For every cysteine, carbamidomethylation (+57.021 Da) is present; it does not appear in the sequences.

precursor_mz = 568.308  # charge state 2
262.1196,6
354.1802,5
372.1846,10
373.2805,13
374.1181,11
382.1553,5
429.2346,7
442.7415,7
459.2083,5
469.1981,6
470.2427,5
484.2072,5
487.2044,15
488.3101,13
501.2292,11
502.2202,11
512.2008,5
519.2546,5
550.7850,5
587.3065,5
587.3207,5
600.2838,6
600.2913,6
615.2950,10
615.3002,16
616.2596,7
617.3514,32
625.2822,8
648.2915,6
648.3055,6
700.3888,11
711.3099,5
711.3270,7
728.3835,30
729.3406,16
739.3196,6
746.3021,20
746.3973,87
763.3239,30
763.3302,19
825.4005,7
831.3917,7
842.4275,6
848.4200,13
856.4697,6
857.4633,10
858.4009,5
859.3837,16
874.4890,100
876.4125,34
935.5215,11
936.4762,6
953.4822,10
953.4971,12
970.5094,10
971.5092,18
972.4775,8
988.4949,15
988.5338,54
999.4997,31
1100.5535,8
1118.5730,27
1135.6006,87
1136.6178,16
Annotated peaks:
874.4890 → y7
746.3973 → y6
1135.6006 → precursor
988.5338 → y8
876.4125 → b7
617.3514 → y5
763.3239 → b6
728.3835 → y6-H2O
746.3021 → b6-NH3
971.5092 → y8-NH3
859.3837 → b7-NH3
487.2044 → int EEDL
848.4200 → a7
488.3101 → y4
373.2805 → y3
501.2292 → int NKEE
374.1181 → int EED
857.4633 → y7-NH3
972.4775 → b8-NH3
429.2346 → y7-NH3++
856.4697 → y7-H2O
262.1196 → b2
648.3055 → b5
858.4009 → b7-H2O
519.2546 → b4
Interpretation: FNKEEDLIK, probability 0.99
Mods: none
Formula: C51H82N12O17
Calculated monoisotopic mass: 1134.5921 Da
Cleavages seen: 7 of 8
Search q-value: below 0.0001
Source protein: Uncharacterized protein (D1632_00015, A0A3M7LF57)
Residues: 214-222
Precursor neutral mass: 1134.601 Da
Residues whose order the peaks leave open: I8-K9

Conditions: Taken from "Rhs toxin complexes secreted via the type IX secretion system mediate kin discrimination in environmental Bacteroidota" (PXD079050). Source organism: Chryseobacterium nematophagum. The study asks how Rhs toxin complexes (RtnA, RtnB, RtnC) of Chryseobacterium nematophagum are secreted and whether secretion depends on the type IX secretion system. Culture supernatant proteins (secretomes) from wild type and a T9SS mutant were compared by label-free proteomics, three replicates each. Recorded for this sample: material: culture supernatant (secreted proteins); genotype: wild type; time: overnight culture; extract: TCA precipitation. The enzyme used for digestion was trypsin. Data acquired on timsTOF HT.